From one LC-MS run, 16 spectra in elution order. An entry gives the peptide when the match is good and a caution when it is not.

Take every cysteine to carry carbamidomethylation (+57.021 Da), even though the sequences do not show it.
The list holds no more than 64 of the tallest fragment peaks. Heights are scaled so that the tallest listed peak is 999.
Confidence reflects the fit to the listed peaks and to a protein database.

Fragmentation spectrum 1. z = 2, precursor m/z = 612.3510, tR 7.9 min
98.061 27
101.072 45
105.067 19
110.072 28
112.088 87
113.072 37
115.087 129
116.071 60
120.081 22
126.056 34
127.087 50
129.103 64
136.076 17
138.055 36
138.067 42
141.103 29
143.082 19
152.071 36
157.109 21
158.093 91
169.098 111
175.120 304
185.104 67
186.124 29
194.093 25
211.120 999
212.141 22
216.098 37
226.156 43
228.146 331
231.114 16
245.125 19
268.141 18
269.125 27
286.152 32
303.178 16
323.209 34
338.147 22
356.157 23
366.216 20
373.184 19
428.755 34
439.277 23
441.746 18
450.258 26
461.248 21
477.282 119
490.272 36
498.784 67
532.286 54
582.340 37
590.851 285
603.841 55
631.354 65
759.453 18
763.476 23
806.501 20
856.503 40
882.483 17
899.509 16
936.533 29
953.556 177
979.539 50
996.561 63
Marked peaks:
211.120	b2-NH3
228.146	b2
175.120	y1
115.087	int. AA-CO
158.093	y1-NH3
112.088	immonium R-NH3
498.784	y9++
631.354	y6
996.561	y9
603.841	precursor-NH3++
532.286	y5
979.539	y9-NH3
101.072	immonium Q
216.098	int. SQ
490.272	y9-NH3++
286.152	y2-NH3
450.258	y8++
461.248	y4
157.109	y1-H2O
366.216	int. PPK(carb)
143.082	int. AA
373.184	y3-NH3
441.746	y8-NH3++
882.483	y8-NH3
303.178	y2
899.509	y8
Candidates:
- ARPPK(carb)VAASQR (80%)
- anything else (20%)

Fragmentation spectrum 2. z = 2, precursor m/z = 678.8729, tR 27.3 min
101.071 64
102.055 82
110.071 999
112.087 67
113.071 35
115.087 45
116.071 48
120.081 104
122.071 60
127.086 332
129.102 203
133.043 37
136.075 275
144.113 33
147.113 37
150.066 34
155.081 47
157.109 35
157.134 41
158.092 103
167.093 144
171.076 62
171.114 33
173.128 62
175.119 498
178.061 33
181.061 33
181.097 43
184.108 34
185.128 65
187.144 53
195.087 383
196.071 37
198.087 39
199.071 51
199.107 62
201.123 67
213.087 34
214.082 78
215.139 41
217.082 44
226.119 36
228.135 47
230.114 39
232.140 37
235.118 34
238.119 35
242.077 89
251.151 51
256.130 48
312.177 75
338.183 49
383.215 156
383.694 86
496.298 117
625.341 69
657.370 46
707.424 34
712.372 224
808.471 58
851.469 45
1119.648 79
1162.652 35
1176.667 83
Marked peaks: -
Candidates: no reliable match

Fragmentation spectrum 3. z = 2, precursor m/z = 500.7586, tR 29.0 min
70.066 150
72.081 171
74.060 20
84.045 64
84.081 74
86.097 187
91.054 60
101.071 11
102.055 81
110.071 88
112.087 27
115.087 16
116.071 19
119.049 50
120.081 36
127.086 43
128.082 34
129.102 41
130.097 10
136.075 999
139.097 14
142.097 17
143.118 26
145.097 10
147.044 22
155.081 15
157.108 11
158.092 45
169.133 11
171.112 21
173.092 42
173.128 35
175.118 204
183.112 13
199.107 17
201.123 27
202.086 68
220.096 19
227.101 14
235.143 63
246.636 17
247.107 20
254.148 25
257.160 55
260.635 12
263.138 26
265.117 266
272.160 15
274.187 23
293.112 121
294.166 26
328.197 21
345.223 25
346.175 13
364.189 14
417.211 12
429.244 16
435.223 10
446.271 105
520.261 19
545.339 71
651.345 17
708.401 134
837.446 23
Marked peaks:
136.075	immonium Y
265.117	a2
175.118	y1
72.081	immonium V
708.401	y6
293.112	b2
446.271	y4
102.055	immonium E
545.339	y5
84.045	immonium E-H2O
235.143	int. YV-CO
257.160	y2-NH3
158.092	y1-NH3
173.092	int. TA
173.128	int. VT-CO
112.087	immonium R-NH3
201.123	int. VT
143.118	int. AV-CO
263.138	int. YV
345.223	y3
254.148	int. VTA-H2O
274.187	y2
837.446	y7
171.112	int. AV
328.197	y3-NH3
74.060	immonium T
429.244	y4-NH3
272.160	int. VTA
155.081	int. TA-H2O
364.189	int. YVT
183.112	int. VT-H2O
346.175	int. YVT-H2O
157.108	y1-H2O
435.223	int. YVTA
145.097	int. TA-CO
Candidates:
- YEYVTAVR (99%)

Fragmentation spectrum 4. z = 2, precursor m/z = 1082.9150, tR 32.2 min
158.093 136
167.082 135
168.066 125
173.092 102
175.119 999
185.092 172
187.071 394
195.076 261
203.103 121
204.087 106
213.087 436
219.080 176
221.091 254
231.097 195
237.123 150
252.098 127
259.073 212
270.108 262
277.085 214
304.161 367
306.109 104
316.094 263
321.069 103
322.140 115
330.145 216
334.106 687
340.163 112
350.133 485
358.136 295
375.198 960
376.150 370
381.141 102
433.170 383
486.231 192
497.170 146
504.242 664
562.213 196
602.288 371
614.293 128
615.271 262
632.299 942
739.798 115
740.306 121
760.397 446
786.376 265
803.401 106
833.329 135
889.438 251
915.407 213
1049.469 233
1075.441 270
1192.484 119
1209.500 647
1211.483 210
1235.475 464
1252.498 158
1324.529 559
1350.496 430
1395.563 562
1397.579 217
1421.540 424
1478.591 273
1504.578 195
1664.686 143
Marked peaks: -
Candidates: unknown

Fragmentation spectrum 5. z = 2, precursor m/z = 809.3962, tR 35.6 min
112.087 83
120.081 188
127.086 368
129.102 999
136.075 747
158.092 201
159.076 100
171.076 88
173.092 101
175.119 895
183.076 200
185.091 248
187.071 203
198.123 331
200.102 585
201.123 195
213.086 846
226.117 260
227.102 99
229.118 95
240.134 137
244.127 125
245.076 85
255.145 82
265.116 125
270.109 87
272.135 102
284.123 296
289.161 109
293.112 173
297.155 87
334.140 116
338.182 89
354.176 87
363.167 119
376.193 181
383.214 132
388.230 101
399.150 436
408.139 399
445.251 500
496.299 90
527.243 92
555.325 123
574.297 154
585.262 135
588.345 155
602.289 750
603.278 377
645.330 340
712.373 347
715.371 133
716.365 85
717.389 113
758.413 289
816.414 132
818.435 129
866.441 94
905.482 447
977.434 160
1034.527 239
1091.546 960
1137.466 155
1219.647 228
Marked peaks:
1091.546	y11
175.119	y1
213.086	b2
445.251	y5
905.482	y9
399.150	b4
645.330	y7
284.123	b3
758.413	y8
185.091	a2
1034.527	y10
1219.647	y12
187.071	int. DA
158.092	y1-NH3
120.081	immonium F
574.297	y6
244.127	int. DK
334.140	int. GEF
388.230	y4
159.076	int. DA-CO
527.243	b5
112.087	immonium R-NH3
Candidates:
- PDADKGEFLAEGGGVR (99%)

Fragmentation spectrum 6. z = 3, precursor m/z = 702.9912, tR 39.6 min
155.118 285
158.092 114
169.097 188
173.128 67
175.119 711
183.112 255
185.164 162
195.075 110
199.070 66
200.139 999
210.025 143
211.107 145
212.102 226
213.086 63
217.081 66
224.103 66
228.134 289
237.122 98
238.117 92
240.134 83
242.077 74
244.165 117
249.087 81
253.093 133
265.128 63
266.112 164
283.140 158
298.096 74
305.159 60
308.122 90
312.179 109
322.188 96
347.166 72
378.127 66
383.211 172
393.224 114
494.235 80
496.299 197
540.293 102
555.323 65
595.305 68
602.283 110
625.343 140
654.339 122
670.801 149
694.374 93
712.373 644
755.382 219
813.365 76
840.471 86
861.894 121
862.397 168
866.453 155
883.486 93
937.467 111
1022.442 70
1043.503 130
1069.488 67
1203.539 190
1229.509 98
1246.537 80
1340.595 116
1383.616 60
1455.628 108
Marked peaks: -
Candidates: unknown

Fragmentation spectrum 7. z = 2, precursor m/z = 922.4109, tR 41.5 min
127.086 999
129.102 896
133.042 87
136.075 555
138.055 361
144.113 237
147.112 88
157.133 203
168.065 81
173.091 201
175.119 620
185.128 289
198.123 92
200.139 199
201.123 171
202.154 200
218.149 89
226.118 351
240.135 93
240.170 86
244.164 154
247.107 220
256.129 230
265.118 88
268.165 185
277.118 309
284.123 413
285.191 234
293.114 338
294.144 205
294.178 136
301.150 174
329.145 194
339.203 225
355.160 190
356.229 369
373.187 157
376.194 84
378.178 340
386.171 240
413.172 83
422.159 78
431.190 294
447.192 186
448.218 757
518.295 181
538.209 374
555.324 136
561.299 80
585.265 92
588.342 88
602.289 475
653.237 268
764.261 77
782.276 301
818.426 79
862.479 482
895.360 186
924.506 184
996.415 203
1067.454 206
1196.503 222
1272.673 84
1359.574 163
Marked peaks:
129.102	y1-H2O
136.075	immonium Y
538.209	y4
356.229	b3
378.178	y3
782.276	y6
185.128	b2
653.237	y5
339.203	b3-NH3
1196.503	y10
1067.454	y9
157.133	a2
996.415	y8
200.139	y2-H2O
895.360	y7
201.123	y2-NH3
1359.574	y11
218.149	y2
147.112	y1
133.042	immonium C(cam)
764.261	y6-H2O
Candidates:
- IAK(carb)EYEATLEDCCAK (90%)

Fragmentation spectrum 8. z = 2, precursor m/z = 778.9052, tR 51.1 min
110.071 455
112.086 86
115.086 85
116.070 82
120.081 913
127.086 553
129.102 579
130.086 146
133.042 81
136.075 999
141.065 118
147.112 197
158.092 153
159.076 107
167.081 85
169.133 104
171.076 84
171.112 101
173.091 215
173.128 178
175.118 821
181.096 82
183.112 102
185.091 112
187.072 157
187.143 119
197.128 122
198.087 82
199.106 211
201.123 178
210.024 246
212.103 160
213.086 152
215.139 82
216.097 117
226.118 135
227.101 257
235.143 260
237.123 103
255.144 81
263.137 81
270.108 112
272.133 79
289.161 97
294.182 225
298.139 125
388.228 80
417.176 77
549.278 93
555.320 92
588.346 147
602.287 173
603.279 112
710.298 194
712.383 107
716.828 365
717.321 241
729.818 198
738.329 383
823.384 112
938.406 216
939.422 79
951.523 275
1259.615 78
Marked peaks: -
Candidates: not identified

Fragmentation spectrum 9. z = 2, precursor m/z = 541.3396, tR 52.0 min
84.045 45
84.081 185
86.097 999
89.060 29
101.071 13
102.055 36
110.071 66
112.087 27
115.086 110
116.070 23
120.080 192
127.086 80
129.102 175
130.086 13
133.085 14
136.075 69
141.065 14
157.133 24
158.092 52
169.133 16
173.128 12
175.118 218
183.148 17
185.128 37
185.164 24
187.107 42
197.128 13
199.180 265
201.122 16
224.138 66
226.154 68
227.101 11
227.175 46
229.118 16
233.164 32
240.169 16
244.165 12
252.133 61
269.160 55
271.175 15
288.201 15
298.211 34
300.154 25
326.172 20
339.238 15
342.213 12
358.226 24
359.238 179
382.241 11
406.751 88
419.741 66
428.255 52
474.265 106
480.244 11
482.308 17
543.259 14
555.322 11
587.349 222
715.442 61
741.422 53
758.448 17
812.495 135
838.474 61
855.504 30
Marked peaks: -
Candidates: none found

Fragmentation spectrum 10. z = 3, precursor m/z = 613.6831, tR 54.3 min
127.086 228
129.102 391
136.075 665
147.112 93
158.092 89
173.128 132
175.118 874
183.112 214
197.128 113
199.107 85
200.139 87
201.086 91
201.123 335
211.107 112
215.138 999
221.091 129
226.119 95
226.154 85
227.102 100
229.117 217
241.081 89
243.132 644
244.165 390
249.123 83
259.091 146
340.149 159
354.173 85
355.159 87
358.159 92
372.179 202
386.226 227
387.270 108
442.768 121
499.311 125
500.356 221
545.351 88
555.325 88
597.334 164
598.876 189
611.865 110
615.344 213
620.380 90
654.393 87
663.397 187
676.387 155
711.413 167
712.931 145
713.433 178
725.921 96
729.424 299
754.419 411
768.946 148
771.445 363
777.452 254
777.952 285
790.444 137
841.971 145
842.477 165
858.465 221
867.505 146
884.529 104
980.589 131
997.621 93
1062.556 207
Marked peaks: -
Candidates: no peptide assigned

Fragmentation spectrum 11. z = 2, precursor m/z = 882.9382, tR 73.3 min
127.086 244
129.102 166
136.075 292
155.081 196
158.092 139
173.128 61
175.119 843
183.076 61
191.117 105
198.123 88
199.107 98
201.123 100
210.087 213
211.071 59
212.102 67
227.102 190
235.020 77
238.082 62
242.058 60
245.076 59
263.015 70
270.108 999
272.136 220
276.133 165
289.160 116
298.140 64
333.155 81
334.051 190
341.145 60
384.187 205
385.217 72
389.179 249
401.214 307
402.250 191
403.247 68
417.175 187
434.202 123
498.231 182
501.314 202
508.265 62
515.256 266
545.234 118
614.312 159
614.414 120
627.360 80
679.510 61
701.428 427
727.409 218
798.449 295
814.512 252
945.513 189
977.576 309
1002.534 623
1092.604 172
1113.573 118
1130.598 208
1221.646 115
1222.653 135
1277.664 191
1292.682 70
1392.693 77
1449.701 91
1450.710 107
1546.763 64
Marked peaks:
270.108	int. PGD
175.119	y1
1002.534	y9
401.214	y3
798.449	y7
515.256	y4
727.409	y6
1130.598	y10
384.187	y3-NH3
1277.664	y11
945.513	y8
417.175	int. PGDF
498.231	y4-NH3
276.133	int. GFA
158.092	y1-NH3
545.234	int. PGDFQ
1113.573	y10-NH3
1450.710	y13 M+1
191.117	a2
1449.701	y13
333.155	int. FQG
1392.693	y12
1546.763	y14
341.145	int. NPQ(deam)
Candidates:
- FAPGDFQGFALVNPQ(deam)R (98%)

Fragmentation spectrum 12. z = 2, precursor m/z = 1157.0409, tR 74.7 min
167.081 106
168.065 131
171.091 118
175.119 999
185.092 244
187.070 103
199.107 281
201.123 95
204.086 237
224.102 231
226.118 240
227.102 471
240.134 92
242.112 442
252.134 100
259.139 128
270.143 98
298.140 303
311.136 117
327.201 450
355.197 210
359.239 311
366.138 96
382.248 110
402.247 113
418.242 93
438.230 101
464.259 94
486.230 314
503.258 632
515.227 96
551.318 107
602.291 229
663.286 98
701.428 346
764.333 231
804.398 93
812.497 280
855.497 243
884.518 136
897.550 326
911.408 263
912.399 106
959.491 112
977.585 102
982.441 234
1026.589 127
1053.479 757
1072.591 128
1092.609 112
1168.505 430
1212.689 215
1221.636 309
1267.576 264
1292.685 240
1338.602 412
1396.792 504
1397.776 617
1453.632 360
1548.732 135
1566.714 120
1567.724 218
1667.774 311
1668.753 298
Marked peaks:
175.119	y1
1053.479	y10
503.258	y5
242.112	int. GSP
1168.505	y11
1338.602	y13
1453.632	y14
486.230	y5-NH3
1667.774	y16
1267.576	y12
911.408	y8
982.441	y9
224.102	int. GSP-H2O
764.333	y7
1567.724	y15 M+1
355.197	int. PSGI
1548.732	y15-H2O
1566.714	y15
663.286	y6
515.227	b6-H2O
Candidates:
- FGSPSGITLDAVDAAFTCPGSSR (99%)

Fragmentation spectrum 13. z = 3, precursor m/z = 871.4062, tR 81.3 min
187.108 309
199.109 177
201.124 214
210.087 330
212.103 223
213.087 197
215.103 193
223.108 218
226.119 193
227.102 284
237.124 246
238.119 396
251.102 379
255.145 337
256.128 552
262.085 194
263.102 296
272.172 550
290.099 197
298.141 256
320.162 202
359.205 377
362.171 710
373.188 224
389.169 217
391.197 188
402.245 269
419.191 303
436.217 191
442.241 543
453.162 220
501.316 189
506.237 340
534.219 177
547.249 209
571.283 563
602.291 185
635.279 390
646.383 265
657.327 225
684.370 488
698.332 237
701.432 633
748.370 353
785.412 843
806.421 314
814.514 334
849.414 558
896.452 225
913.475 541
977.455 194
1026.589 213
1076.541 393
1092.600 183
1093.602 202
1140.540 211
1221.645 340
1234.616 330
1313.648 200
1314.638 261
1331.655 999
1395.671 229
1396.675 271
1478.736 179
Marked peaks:
1331.655	y12-CH4SO
785.412	y7-CH4SO
571.283	y5-CH4SO
849.414	y7
272.172	y2
442.241	y4-CH4SO
913.475	y8-CH4SO
684.370	y6-CH4SO
1076.541	y9-CH4SO
635.279	y5
359.205	y3
748.370	y6
506.237	y4
255.145	y2-NH3
1396.675	y12 M+1
698.332	y12++
1395.671	y12
1140.540	y9
320.162	b3
977.455	y8
1478.736	y13-CH4SO
Candidates:
- GVYSSDVFDVFPGTYQTLEM(ox)SPR isolated at M+1 (90%)

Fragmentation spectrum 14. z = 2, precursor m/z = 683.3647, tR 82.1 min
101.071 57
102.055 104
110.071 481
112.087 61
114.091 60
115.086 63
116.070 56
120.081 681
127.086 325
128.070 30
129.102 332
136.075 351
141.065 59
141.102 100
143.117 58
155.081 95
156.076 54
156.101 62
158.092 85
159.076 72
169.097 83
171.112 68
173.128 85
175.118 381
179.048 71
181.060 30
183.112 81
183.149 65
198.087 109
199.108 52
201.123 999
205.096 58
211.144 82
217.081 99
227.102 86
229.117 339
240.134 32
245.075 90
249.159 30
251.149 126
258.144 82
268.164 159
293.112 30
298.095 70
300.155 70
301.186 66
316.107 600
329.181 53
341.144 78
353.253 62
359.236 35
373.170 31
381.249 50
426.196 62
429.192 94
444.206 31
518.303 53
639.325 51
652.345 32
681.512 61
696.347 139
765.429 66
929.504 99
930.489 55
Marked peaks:
201.123	a2
316.107	y2
110.071	immonium H
229.117	b2
268.164	int. IGP
696.347	y6
429.192	y3
258.144	int. SGL
179.048	y1
300.155	b3
298.095	y2-H2O
426.196	b5-H2O
329.181	int. IASG
639.325	y5
381.249	int. LIGP
240.134	int. SGL-H2O
444.206	b5
Candidates:
- DIASGLIGPLIHC (99%)

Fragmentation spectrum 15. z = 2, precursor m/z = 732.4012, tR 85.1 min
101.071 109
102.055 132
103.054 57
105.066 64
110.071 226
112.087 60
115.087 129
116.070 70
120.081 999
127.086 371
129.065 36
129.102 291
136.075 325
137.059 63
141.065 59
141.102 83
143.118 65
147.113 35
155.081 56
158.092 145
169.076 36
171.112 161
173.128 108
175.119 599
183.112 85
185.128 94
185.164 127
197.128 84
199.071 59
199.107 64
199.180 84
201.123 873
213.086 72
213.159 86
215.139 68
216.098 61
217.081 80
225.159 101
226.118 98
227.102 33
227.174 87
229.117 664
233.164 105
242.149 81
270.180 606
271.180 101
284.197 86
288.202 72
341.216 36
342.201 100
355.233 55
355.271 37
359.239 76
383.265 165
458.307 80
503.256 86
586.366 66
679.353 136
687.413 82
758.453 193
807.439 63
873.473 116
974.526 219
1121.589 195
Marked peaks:
120.081	immonium F
201.123	a2
229.117	b2
175.119	y1
974.526	y9
1121.589	y10
758.453	y7
171.112	int. GL
158.092	y1-NH3
873.473	y8
101.071	immonium Q
342.201	b3
227.174	int. LL
284.197	int. GLL
199.180	int. LL-CO
687.413	y6
458.307	y4
217.081	int. TD
288.202	y2
586.366	y5
143.118	int. GL-CO
112.087	immonium R-NH3
199.071	int. TD-H2O
Candidates:
- DLLFTDATQGLLR isolated at M+1 (99%)

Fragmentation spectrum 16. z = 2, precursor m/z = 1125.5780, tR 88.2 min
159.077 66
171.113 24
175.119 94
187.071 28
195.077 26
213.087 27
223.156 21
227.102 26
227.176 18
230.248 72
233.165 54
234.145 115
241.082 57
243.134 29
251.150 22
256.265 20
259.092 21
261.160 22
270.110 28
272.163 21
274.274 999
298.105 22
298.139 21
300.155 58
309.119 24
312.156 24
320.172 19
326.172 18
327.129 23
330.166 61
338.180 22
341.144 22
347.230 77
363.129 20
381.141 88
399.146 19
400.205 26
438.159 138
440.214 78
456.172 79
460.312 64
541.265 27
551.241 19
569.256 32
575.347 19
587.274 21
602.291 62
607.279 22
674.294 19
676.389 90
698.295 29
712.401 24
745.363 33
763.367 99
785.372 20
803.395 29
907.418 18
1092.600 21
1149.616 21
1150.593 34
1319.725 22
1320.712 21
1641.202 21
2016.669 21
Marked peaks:
234.145	y2
676.389	y6
456.172	b5-H2O
347.230	y3
460.312	y4
330.166	int. SEI
300.155	int. GLE
241.082	b2-H2O
569.256	b6-H2O
698.295	b7-H2O
312.156	int. SEI-H2O
298.105	b3-H2O
1319.725	y13
1149.616	y11
259.092	b2
272.163	int. TGL
587.274	b6
399.146	b4-H2O
575.347	y5
Candidates:
- EEGTGLELTGLGSSEITDILSK isolated at M+1 (90%)

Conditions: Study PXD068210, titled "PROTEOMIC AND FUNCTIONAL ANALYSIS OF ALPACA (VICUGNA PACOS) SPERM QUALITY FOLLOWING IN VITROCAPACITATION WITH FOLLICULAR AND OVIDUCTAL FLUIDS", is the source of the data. The sample is from Vicugna pacos. The study asks how follicular fluid and oviductal fluid from the peri-ovulatory female tract shape alpaca sperm capacitation. Pooled sperm were incubated in Fert-TALP alone or with 20% follicular or oviductal fluid, and sperm function and proteomes were compared. The fluids themselves were also profiled. The runs here are duplicate injections of pooled follicular fluid. Fluids centrifuged and filtered; 20 µg protein run into 10% SDS-PAGE, Coomassie stained, lane excised, reduced, alkylated, trypsin in-gel digested, Zip-Tip C18 desalted; nanoLC (EASY-nLC 1000) on Q Exactive, data-dependent MS/MS. Experimental condition: material: follicular fluid; time: preovulatory (7-9 mm follicles). Peptides were produced with trypsin as the protease. Setup: Q Exactive, HCD.